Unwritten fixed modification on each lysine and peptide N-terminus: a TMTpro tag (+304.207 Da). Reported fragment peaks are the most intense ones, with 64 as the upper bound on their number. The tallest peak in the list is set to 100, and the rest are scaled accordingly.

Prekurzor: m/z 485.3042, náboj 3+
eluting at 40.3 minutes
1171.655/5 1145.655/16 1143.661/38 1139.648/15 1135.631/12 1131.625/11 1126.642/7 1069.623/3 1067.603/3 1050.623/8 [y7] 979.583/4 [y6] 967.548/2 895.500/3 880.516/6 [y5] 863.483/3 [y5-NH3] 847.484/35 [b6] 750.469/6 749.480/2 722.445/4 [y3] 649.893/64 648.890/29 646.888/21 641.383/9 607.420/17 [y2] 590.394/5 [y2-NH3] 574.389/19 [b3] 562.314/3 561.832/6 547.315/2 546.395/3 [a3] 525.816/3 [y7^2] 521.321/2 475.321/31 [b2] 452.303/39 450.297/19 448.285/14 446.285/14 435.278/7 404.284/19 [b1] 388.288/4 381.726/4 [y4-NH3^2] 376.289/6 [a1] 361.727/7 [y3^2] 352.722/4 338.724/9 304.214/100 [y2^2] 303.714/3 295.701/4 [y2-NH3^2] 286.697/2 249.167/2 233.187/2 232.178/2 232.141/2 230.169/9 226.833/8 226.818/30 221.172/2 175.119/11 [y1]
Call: VAVTGN[+0.9840]KR - confident, 99%
Modified residues: deamidation on N6
Intensity explained: 40%
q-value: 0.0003
Observed mass: 1452.891 Da
Stretches of unproven order: T4-G5

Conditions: The enzyme used for digestion was trypsin. Mass spectrometer used: Orbitrap Fusion Lumos.